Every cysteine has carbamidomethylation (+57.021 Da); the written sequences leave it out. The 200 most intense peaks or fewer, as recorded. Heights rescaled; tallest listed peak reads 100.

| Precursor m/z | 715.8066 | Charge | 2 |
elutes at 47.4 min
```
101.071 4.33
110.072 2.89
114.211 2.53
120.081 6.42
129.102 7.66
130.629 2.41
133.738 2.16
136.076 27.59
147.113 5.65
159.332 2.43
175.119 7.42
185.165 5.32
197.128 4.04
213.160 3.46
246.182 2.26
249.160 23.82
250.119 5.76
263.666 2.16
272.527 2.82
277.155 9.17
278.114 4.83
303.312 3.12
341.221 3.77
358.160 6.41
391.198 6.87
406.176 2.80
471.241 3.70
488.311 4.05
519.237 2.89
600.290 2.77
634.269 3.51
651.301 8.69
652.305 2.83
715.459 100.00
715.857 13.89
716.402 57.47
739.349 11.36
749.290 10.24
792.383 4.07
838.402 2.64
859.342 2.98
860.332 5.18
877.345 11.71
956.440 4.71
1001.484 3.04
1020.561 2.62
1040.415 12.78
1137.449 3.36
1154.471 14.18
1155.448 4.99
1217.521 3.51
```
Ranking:
1. LYNYQDDENEK: near certain
Modifications: none
Elemental formula: C61H87N15O25
Monoisotopic mass: 1429.5998 Da
Mass error: -0.8 ppm
Matched intensity: 37%
Backbone bonds with an ion: 8 of 10
Order taken from the database: L1-Y2, E8-N9
Peaks accounted for: y1+ = 147.113, y4+ = 519.237, y5+ = 634.269, y6+ = 749.290, y7+ = 877.345, y8+ = 1040.415, y9+ = 1154.471, b2+ = 277.155, b3+ = 391.198, b9+ = 1155.448, y1-H2O+ = 129.102, y7-H2O+ = 859.342, y7-NH3+ = 860.332, b9-H2O+ = 1137.449, a2+ = 249.160, int. YN-CO = 250.119, int. YN = 278.114, imm Q = 101.071, imm Y = 136.076

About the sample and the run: Protease for the digest: trypsin. Fragmentation = HCD.